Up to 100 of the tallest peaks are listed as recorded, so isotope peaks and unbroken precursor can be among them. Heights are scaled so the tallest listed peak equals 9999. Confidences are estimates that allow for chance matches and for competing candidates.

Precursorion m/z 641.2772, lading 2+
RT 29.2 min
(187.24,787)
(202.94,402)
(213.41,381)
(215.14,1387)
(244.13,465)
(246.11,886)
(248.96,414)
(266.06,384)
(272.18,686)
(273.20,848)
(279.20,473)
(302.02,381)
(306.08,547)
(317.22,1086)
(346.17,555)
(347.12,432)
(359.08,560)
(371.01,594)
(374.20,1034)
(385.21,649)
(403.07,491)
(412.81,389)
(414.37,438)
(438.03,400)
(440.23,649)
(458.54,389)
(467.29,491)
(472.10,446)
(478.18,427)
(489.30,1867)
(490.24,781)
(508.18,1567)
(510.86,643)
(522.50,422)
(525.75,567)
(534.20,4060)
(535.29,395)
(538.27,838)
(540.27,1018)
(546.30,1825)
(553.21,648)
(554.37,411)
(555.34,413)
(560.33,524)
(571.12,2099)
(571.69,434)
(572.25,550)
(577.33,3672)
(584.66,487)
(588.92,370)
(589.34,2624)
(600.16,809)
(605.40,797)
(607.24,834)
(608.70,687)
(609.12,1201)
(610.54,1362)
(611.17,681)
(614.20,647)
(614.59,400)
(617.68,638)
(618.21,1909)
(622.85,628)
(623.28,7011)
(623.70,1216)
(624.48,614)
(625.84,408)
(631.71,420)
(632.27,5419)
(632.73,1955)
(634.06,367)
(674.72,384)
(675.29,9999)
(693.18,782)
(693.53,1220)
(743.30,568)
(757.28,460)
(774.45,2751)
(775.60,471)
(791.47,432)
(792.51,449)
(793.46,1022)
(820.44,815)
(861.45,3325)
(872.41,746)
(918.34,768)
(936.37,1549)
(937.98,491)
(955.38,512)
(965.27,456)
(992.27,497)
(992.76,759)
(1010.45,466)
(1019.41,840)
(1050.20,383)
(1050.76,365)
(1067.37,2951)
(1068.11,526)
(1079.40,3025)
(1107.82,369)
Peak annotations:
246.11 y2
317.22 y3
546.30 y5
936.37 y8
1067.37 y9
534.20 y9++
215.14 b2
346.17 b3
589.34 b5
1019.41 b9-NH3
187.24 a2
632.27 parent-H2O++
Best hit: TIMNEM(ox)NDAAR
Probability: 99%
Could also be: none
Mods: oxidation on M6
Molecular formula: C49H84N16O20S2
Calculated monoisotopic mass: 1280.5489 Da
Mass error: -7.1 ppm
Matched intensity: 22%
Bond coverage: 6 of 10
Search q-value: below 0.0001
Precursor neutral mass: 1280.540 Da
Order taken from the database: T1-I2, N4-E5, N7-D8, A10-R11

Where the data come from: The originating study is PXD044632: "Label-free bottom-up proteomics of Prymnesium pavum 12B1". Taxon: Prymnesium parvum. Recorded for this sample: strain: 12B1; material: lyophilized cell pellet; extract: tryptic peptides (urea/SDS lysate). Digestion of the proteins employed trypsin. Fragmentation was carried out by CID, with Orbitrap Fusion as the instrument. Fragment tolerance: 0.5 m/z.